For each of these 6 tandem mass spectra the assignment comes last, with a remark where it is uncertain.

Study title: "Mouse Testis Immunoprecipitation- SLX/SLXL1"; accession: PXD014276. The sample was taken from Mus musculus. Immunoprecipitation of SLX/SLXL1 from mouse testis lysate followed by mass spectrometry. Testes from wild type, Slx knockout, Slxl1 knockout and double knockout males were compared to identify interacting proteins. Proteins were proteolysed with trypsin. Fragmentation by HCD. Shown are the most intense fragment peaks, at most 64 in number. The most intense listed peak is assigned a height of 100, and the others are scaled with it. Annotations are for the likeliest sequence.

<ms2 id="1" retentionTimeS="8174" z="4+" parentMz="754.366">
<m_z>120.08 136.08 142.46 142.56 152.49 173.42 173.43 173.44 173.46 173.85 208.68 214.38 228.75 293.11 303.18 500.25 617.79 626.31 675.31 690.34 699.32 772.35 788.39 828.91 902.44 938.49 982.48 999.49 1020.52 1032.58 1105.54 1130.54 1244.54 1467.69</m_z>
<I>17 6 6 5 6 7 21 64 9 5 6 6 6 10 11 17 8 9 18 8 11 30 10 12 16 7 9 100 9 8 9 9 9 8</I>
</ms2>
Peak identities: 1130.54 is y(10); 788.39 is y(14)++; 828.91 is b(13)++; 999.49 is b(17)++; 120.08 is immonium F; 136.08 is immonium Y
Best hit: DLHRQFPFHEMFAARGGHGQQDLYR with an M+1 precursor
Match confidence: 0.40
Other possibilities: something else (0.60)

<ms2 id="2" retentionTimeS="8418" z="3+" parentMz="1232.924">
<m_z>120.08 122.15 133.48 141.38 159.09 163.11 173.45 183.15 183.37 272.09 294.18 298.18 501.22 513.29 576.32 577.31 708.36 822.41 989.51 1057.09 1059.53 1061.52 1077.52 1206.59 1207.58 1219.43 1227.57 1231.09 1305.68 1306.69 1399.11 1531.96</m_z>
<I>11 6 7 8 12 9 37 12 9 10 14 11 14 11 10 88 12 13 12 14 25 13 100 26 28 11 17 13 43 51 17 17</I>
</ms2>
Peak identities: 294.18 is y(2); 577.31 is y(4); 708.36 is y(5); 822.41 is y(6); 1077.52 is y(9); 576.32 is b(5); 1059.53 is b(10); 1305.68 is b(12); 298.18 is internal PIS; 120.08 is immonium F; 159.09 is immonium W; 1306.69 is b(12) iso1
Best hit: KIGYNPDTVAFVPISGWN[+0.9840]GDNMLEPSANMPWFK
Match confidence: 0.65
Other possibilities: KIGYNPDTVAFVPISGWNGDN[+0.9840]MLEPSANMPWFK (0.15); something else (0.20)
The peaks do not settle the modification site.

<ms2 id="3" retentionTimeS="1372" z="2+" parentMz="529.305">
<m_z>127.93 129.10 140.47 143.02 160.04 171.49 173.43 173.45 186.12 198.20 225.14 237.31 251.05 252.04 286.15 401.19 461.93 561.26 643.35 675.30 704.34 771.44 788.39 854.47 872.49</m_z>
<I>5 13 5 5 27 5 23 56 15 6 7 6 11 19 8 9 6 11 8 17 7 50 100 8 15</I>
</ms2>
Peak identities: 643.35 is y(7); 771.44 is y(8); 872.49 is y(9); 186.12 is b(2); 854.47 is b(9); 129.10 is y(1)-H2O
Best hit: KGTKAPQ[+0.9840]AAGK
Match confidence: 0.60
Other possibilities: something else (0.40)

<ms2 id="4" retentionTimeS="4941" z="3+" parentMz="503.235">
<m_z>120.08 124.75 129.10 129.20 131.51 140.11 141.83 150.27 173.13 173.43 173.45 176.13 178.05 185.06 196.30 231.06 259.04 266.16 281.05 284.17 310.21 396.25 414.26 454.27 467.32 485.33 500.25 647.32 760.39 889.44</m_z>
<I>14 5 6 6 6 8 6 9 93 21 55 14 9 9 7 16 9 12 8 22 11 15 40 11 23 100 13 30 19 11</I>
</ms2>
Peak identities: 284.17 is y(2); 500.25 is y(4); 647.32 is y(5); 760.39 is y(6); 889.44 is y(7); 129.10 is y(1)-H2O; 266.16 is y(2)-H2O; 173.13 is a(2); 120.08 is immonium F
Best hit: SLDDSTELFTN[+0.9840]HK
Match confidence: 0.90
Other possibilities: none in contention
Formula: C64H98N16O26

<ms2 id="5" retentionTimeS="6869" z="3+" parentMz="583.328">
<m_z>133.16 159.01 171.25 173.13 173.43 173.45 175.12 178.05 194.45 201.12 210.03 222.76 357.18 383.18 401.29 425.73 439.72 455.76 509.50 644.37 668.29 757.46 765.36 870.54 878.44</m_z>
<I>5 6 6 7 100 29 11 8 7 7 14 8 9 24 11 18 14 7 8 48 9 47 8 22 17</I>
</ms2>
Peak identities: 175.12 is y(1); 401.29 is y(3); 644.37 is y(5); 757.46 is y(6); 870.54 is y(7); 765.36 is b(7); 383.18 is b(7)++; 878.44 is b(8); 439.72 is b(8)++; 173.13 is internal SL-CO; 201.12 is internal SL
Best hit: PSLSHENLLINELIR
Match confidence: 0.90
Other possibilities: none in contention
Formula: C77H130N22O24

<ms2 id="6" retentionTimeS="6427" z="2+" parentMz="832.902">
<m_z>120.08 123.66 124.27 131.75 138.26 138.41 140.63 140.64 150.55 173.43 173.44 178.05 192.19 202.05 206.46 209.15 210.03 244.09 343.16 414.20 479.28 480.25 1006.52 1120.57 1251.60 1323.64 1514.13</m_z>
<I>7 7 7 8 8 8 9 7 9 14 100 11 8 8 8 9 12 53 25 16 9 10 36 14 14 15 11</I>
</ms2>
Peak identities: 480.25 is y(4); 1006.52 is y(9); 1120.57 is y(10); 1251.60 is y(11); 244.09 is b(2); 343.16 is b(3); 414.20 is b(4); 120.08 is immonium F
Best hit: N[+0.9840]QVAMNPTNTIFDAK
Match confidence: 0.70
Other possibilities: NQ[+0.9840]VAMNPTNTIFDAK (0.15)
The peaks do not settle the modification site.